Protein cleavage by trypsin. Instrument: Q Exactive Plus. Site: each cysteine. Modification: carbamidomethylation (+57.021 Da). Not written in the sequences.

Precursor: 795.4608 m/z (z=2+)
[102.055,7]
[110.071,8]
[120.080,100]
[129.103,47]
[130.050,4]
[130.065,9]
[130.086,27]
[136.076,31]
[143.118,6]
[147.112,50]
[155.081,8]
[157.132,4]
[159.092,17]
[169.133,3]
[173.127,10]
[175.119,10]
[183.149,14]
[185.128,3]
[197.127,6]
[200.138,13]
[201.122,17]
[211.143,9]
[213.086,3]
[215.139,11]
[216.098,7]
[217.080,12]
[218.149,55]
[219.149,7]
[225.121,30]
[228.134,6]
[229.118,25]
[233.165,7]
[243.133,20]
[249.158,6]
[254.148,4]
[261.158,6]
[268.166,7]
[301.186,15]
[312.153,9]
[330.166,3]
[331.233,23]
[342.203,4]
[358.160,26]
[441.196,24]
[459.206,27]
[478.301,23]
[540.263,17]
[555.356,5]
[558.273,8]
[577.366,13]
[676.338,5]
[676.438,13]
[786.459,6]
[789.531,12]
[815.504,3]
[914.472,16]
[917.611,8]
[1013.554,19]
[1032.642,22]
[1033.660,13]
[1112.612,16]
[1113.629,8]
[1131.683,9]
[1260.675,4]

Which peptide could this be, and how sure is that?
(ac)-SLDTVDKLVVFLAK
Estimated probability: 0.99
Competing matches: -

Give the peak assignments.
147.112 y1+, 218.149 y2+, 331.233 y3+, 478.301 y4+, 577.366 y5+, 676.438 y6+, 789.531 y7+, 917.611 y8+, 1032.642 y9+, 130.050 b1+, 243.133 b2+, 358.160 b3+, 459.206 b4+, 558.273 b5+, 914.472 b8+, 1013.554 b9+, 1112.612 b10+, 129.103 y1-H2O+, 130.086 y1-NH3+, 200.138 y2-H2O+, 201.122 y2-NH3+, 225.121 b2-H2O+, 441.196 b4-H2O+, 540.263 b5-H2O+, 102.055 a1+, 215.139 a2+, 330.166 a3+, 786.459 precursor-H2O++, 157.132 internal-LA-CO, 185.128 internal-LA, 217.080 internal-DT, 229.118 internal-LD, 233.165 internal-FL-CO, 261.158 internal-FL, 120.080 imm F

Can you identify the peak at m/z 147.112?
m/z 147.112 is identified as y1+, representing the last residue (K), charge 1+.

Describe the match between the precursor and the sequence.
Error in ppm: -0.4 (calculated m/z 795.4611).

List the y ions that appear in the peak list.
y1, y2, y3, y4, y5, y6, y7, y8 and y9.